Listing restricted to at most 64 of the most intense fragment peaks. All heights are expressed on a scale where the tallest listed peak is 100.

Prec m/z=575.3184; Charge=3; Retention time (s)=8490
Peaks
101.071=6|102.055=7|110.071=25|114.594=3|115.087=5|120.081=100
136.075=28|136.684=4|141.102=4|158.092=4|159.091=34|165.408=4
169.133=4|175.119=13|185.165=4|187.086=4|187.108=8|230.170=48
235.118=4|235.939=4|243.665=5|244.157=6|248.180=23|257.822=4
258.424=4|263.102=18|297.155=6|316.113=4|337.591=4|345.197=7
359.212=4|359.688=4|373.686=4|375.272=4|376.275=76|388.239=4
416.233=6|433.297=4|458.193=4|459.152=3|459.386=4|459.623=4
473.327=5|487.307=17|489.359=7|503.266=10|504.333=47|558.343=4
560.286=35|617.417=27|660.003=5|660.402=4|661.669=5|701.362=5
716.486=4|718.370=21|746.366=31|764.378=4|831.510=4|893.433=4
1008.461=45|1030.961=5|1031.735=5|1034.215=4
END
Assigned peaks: 376.275 (y1+ +K[+229.1629]), 504.333 (y2+ +Q), 617.417 (y3+ +L), 716.486 (y4+ +V), 831.510 (y5+ +D), 345.197 (b1+ +[+229.1629]-D), 416.233 (b2+ +A), 503.266 (b3+ +S), 560.286 (b4+ +G), 746.366 (b5+ +W), 893.433 (b6+ +F), 1008.461 (b7+ +D), 487.307 (y2-NH3+), 244.157 (y2-NH3++), 388.239 (a2+), 718.370 (a5+), 263.102 (FD internal), 101.071 (imm. Q), 120.081 (imm. F), 159.091 (imm. W), 230.170 (whole tag)
Interpretation: [+229.1629]-DASGWFDVLQK[+229.1629] - 99%
Modifications: a TMT 6/10/11-plex tag on the N-terminus and a TMT 6/10/11-plex tag on K11; Molecular formula: C74[13C]8H124N16[15N]2O22; Theoretical neutral mass: 1722.9347 Da; Mass error: -0.8 ppm; From protein: Huntingtin (Htt, P42859); Organism: Mus musculus; Precursor neutral mass: 1722.933 Da; Order not fixed by the main ion series: none

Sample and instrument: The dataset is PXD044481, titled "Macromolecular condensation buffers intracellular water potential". This sample is of Mus musculus origin. enzyme=trypsin. The instrument in this experiment was Q Exactive; ions were fragmented by HCD.